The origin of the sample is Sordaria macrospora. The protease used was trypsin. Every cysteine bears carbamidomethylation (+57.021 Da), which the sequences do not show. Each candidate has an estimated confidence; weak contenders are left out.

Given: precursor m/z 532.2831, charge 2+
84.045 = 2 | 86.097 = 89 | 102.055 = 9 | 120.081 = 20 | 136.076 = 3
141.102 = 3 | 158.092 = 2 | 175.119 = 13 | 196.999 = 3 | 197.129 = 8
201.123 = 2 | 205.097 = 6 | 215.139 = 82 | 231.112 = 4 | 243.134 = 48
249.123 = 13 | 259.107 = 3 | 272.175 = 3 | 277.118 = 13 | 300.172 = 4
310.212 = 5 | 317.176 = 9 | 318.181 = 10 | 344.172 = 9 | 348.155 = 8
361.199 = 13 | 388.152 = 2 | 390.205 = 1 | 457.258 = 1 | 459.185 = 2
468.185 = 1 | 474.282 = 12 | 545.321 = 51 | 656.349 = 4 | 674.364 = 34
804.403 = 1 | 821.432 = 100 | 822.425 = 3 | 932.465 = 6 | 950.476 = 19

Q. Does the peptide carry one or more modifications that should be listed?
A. None.

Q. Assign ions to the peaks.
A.
84.05: immonium E-H2O
86.10: immonium L/I
102.06: immonium E
120.08: immonium F
158.09: y1-NH3
175.12: y1
215.14: a2
243.13: b2
249.12: internal EF-CO
259.11: internal EF-H2O
272.18: internal IW-CO
277.12: internal EF
300.17: internal IW
344.17: y2-NH3
348.16: internal FEA
361.20: y2
390.21: b3
457.26: y3-NH3
474.28: y3
545.32: y4
656.35: y5-H2O
674.36: y5
804.40: y6-NH3
821.43: y6
932.47: y7-H2O
950.48: y7

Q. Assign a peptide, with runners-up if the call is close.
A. LEFEAIWR
How sure: 99%

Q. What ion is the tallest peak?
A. Peak at m/z 821.432, assigned y6: the last 6 residues (FEAIWR), charge 1+.